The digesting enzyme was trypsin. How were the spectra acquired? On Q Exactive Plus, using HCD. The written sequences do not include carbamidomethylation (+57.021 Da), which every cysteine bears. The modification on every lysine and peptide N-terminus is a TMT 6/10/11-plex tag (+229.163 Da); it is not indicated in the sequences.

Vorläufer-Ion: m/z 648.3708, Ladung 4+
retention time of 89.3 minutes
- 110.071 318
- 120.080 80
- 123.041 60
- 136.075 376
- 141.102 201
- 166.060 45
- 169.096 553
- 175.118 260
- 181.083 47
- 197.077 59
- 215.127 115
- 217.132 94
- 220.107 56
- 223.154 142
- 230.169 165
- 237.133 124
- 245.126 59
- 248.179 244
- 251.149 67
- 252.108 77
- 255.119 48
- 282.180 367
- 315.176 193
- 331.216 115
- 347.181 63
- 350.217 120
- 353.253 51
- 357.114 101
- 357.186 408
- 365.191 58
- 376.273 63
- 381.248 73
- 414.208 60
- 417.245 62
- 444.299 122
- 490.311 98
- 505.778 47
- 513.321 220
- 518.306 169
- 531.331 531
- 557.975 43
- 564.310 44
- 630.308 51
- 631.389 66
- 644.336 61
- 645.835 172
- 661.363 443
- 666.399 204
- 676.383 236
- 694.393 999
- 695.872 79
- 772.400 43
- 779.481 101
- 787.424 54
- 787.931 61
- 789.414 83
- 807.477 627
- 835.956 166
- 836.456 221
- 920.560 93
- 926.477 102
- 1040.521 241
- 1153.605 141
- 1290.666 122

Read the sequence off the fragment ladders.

Converting the precursor at m/z 648.3708 (4+) to neutral mass gives 2589.454 Da.

In the y series, reading runs from the C-terminus and begins at water plus a proton (19.018):
y1 175.118: +156.100 = R
y3 417.245: +242.127 = a gap that fits E + L/I (order open)
y4 564.310: +147.065 = F
y5 661.363: +97.053 = P
y6 789.414: +128.051 = Q
y7 926.477: +137.063 = H
y8 1040.521: +114.044 = N
y9 1153.605: +113.084 = L/I
y10 1290.666: +137.061 = H
Last y -> MH+ (whole peptide): 1299.80 = an unread stretch

b ladder as read from the N-terminus, with a proton (1.007) as the base:
b1 331.216: +330.209 = T with the terminal +229.16
b2 444.299: +113.083 = L/I
b3 531.331: +87.032 = S
b4 694.393: +163.062 = Y
b5 807.477: +113.084 = L/I
b6 920.560: +113.083 = L/I

Joining the ladders at b 920.560 and y 1290.666: 380.24 = an unread stretch

Together the steps give TLSYLL<gap 380.24>HLNHQPF<gap 242.127>R, with each open stretch written as its mass. Read L as L or I.

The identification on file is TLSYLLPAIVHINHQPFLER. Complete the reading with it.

- PAIV: calculated 380.242, observed 380.24
- LE: calculated 242.127, observed 242.127
Calculated mass 2589.463 Da; observed 2589.454 Da.

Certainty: 0.99
Matched peaks: y1 175.12 | y3 417.25 | y4 564.31 | y5 661.36 | y6 789.41 | y7 926.48 | y8 1040.52 | y9 1153.61 | y10 1290.67 | y10^2+ 645.84 | y13^2+ 787.42 | y14^2+ 835.96 | b1 331.22 | b2 444.30 | b3 531.33 | b4 694.39 | b5 807.48 | b6 920.56 | b16^3+ 676.38 | y5-NH3 644.34 | y6-NH3 772.40 | b3-H2O 513.32 | a4 666.40 | a5 779.48 | internal PA-CO 141.10 | internal PA 169.10 | internal PF-CO 217.13 | internal HI-CO 223.15 | internal VH 237.13 | internal PF 245.13 | internal HI 251.15 | internal NH 252.11 | internal LPA 282.18 | internal IVH 350.22 | internal HIN 365.19 | internal PAIV 381.25 | internal PAIVH 518.31 | internal PAIVHI 631.39 | immonium H 110.07 | immonium F 120.08 | immonium Y 136.08 | intact tag 230.17 | y13^2+ M+1 787.93 | y14^2+ M+1 836.46